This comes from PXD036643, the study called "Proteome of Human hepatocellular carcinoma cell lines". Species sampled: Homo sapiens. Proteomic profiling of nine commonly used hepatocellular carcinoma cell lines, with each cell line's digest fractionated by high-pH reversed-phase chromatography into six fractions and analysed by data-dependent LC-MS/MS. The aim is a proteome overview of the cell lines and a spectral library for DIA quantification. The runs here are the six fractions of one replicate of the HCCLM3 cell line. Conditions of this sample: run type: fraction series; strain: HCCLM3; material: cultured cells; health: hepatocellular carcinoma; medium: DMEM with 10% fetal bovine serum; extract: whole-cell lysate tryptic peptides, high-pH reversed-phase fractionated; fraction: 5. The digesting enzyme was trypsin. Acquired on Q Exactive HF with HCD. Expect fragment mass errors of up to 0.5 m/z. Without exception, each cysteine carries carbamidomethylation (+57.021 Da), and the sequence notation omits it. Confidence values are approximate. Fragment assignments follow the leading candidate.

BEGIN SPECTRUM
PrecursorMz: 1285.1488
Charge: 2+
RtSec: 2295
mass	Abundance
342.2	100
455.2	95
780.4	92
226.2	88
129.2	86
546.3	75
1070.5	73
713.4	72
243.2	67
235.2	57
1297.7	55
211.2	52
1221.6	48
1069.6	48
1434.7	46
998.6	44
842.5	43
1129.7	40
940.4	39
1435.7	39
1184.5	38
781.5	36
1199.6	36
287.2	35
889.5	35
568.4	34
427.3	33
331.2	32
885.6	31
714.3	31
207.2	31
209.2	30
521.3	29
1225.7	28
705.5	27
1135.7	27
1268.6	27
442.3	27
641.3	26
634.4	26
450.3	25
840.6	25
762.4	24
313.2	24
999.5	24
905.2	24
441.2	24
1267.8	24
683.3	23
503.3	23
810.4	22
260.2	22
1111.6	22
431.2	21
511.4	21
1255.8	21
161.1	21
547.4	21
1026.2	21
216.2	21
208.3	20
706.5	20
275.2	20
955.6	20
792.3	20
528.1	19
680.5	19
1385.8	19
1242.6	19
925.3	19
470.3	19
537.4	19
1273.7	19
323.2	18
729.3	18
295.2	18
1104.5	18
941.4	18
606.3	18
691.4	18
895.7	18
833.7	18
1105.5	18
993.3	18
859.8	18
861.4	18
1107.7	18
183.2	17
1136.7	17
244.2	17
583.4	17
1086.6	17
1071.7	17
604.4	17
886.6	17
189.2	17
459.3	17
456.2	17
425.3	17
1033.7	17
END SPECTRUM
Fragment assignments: 260.2: y2, 331.2: y3, 459.3: y4, 546.3: y5, 683.3: y6, 780.4: y7, 940.4: y8, 1069.6: y9, 1184.5: y10, 1297.7: y11, 1434.7: y12, 189.2: b2, 431.2: b4, 641.3: b6, 885.6: b8, 998.6: b9, 1135.7: b10, 1385.8: b12, 313.2: y3-H2O, 441.2: y4-H2O, 161.1: a2, 275.2: a3, 547.4: y5 M+1, 781.5: y7 M+1, 886.6: b8 M+1, 941.4: y8 M+1, 999.5: b9 M+1, 1136.7: b10 M+1, 1435.7: y12 M+1
Best hit: TSNKPLMIIHHLDECPHSQALK, probability 99%
Error: -4.3 ppm
Share of listed intensity explained: 31%
Cleavages seen: 16 of 21
Organism: Homo sapiens
Stretches of unproven order: T1-S2, N3-K4, P5-L6, M7-I8, L21-K22